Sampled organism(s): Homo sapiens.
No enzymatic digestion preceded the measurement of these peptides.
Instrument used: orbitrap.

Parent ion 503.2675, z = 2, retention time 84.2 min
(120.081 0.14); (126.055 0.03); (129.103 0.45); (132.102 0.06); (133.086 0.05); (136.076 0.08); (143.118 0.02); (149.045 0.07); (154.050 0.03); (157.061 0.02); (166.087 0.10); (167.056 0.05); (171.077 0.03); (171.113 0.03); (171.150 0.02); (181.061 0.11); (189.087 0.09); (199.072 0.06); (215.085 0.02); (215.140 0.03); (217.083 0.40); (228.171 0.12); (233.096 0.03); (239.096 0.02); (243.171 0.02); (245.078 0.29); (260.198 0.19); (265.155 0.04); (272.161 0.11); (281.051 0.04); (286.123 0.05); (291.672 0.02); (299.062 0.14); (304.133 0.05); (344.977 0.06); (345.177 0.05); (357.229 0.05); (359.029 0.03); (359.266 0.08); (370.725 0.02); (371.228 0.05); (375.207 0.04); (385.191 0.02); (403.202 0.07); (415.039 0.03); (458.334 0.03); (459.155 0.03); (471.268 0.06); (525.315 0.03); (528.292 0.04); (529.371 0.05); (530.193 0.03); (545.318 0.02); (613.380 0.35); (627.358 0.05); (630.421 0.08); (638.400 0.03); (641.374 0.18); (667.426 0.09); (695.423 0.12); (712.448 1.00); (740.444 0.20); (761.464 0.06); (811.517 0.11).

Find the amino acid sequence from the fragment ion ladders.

With a charge of 2+, the precursor at m/z 503.2675 amounts to 1004.520 Da as a neutral molecule.

y ions in order from the C-terminus, measured from water plus a proton (19.018):
y1 132.102: +113.084 = L/I
y2 260.198: +128.096 = K
y3 359.266: +99.068 = V
y4 458.334: +99.068 = V
y5 529.371: +71.037 = A
y6 630.421: +101.050 = T
y7 761.464: +131.043 = M
Subtracting the last y ion from MH+: 244.06 = perhaps D + E (order unknown)

These singly charged ions give only part of the sequence: <gap 244.06>MTAVVKL. L = Leu or Ile.

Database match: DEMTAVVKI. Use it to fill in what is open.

244.06 = DE (calculated 244.070)
Peptide mass: 1004.521 Da (calculated).

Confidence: 0.99
Peak labels: 132.102: y1 | 260.198: y2 | 359.266: y3 | 458.334: y4 | 529.371: y5 | 630.421: y6 | 761.464: y7 | 245.078: b2 | 243.171: y2-NH3 | 459.155: b4-H2O | 530.193: b5-H2O | 217.083: a2 | 272.161: int. TAV | 286.123: int. MTA-H2O | 304.133: int. MTA | 371.228: int. TAVV | 403.202: int. MTAV